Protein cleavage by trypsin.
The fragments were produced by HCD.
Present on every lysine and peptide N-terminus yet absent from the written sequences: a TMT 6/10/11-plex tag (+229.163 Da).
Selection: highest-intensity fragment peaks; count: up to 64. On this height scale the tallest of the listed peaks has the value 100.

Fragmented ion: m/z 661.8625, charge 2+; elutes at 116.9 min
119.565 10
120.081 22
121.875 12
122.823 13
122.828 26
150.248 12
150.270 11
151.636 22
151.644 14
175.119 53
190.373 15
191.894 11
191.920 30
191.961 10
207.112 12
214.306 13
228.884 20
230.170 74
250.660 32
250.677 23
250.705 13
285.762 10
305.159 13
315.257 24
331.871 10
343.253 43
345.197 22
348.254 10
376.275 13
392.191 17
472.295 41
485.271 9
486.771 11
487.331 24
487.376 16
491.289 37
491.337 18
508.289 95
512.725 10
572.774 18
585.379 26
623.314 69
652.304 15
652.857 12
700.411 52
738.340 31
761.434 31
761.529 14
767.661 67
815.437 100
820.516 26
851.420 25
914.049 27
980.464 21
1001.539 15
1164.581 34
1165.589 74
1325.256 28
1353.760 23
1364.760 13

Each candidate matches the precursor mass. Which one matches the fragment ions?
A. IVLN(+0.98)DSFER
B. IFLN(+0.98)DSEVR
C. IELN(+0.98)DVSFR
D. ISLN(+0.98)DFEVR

Which one? C, IELN(+0.98)DVSFR. Matching the b and y ions to the spectrum gives 3 for A, 3 for B, 12 for C and 3 for D.

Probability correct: 99%
Peak annotations:
  120.081 F immonium
  175.119 y1
  230.170 cleaved tag
  305.159 y2-NH3
  315.257 a1
  343.253 b1
  392.191 y3-NH3
  472.295 b2
  508.289 y4
  585.379 b3
  623.314 y5
  652.857 p-H2O++
  700.411 b4
  738.340 y6
  815.437 b5
  851.420 y7
  980.464 y8
  1001.539 b7